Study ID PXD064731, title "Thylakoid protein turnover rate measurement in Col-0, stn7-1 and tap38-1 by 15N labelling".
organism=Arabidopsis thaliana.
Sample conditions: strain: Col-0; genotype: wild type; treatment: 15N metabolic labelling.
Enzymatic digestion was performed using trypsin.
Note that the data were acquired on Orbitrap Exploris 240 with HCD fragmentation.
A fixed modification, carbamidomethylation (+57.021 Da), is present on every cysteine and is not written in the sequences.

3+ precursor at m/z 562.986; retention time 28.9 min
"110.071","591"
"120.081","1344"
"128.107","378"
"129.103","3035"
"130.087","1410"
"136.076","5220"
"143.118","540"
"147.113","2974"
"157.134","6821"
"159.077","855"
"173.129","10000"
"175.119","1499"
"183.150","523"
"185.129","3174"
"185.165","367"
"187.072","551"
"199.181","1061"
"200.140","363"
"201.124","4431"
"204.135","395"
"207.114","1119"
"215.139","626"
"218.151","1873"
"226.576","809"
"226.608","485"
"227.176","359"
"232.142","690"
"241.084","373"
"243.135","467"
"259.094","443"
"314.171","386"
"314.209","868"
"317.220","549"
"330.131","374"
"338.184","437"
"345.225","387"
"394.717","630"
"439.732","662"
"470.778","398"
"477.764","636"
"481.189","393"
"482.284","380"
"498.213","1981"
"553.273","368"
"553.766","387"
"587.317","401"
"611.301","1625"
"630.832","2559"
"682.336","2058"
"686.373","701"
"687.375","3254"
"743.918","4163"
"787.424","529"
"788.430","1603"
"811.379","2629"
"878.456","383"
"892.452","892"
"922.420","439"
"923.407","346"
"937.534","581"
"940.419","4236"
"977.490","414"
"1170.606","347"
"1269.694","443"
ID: TVLLSGDREGAVATVAK
Certainty: secure, 99%
Chemical formula: C72H127N21O25
Measured neutral mass: 1685.936 Da
Fragment annotation:
173.129: a(2)
201.124: b(2)
743.918: y(15)^2
687.375: y(14)^2
129.103: y(1)-H2O
147.113: y(1)
630.832: y(13)^2
218.151: y(2)
130.087: y(1)-NH3
314.209: b(3)
686.373: b(7)
317.220: y(3)
1269.694: b(13)
587.317: y(12)^2
200.140: y(2)-H2O